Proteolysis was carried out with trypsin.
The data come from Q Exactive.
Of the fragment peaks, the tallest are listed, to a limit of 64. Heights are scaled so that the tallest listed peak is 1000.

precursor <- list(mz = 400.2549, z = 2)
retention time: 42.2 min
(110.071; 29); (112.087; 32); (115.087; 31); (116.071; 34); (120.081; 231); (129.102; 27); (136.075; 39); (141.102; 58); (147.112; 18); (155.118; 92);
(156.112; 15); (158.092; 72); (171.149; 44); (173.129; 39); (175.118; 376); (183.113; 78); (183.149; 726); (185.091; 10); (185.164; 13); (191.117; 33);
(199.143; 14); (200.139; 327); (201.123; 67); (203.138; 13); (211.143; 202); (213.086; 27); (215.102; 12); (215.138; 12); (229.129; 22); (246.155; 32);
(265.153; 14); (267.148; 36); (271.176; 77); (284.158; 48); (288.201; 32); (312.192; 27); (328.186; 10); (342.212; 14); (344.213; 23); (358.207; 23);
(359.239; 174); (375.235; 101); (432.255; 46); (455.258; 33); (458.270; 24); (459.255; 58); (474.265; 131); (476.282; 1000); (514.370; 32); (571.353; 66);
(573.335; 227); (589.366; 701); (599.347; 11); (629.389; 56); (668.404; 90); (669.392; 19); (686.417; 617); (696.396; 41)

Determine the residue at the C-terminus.
R = arginine.

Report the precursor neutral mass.
In daltons, 798.495, from (m/z − 1.00728) × 2.

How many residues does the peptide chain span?
It contains 7 residues.

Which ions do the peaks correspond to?
476.28,y4+
183.15,a2+
589.37,y5+
686.42,y6+
175.12,y1+
211.14,b2+
668.40,y6-H2O+
183.11,int. LS-H2O
271.18,y2-NH3+
158.09,y1-NH3+
201.12,int. LS
571.35,y5-H2O+
459.26,y4-NH3+
173.13,int. LS-CO
288.20,y2+
112.09,imm R-NH3
458.27,y4-H2O+
669.39,y6-NH3+
215.14,int. TL

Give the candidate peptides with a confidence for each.
IPLSTLR
Posterior probability: 90%
Other possibilities: IPLSTIR - 5%
I/L variants: identical fragment masses.